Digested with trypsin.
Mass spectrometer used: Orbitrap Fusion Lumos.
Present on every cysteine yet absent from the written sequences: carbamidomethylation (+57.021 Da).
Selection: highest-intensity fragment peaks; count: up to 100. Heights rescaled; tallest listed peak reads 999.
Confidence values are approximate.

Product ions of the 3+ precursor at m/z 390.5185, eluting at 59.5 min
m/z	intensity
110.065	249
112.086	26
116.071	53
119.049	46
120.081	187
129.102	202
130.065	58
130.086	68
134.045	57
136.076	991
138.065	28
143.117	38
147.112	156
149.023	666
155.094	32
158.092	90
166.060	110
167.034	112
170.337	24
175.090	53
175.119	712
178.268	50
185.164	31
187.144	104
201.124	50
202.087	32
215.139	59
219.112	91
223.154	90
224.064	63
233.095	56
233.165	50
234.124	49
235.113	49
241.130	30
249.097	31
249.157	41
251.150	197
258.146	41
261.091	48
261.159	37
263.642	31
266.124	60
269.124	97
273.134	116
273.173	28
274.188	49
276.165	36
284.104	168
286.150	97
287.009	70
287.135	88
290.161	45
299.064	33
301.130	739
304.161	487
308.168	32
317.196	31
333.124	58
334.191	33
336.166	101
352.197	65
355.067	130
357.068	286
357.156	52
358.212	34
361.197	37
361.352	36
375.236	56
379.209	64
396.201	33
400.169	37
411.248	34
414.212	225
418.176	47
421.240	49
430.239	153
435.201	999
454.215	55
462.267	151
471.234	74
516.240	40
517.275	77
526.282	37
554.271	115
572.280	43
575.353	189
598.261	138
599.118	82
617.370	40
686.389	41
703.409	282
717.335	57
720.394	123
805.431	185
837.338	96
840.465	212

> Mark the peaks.
imm R-17 (112.086); imm Y (136.076); y1-17 (158.092); y1 (175.119); internal HL-28 (223.154); internal ME-28 (233.095); internal HL (251.150); internal ME (261.091); a2 (273.134); y2-18 (286.150); y2-17 (287.135); b2 (301.130); y2 (304.161); b3-18 (396.201); b3 (414.212); y3-17 (418.176); y3 (435.201); b4 (471.234); b5-18 (554.271); b5 (572.280); y4 (598.261); b6-18 (717.335)

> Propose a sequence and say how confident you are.
- YHLGTYMER - 99%
Probable second peptide in the scan: LTLHQLSVTR, charge 3, m/z 389.90; its peaks: b2 (215.139); y2 (276.165); y3 (375.236); y4 (462.267); y5 (575.353); y6 (703.409); y7 (840.465)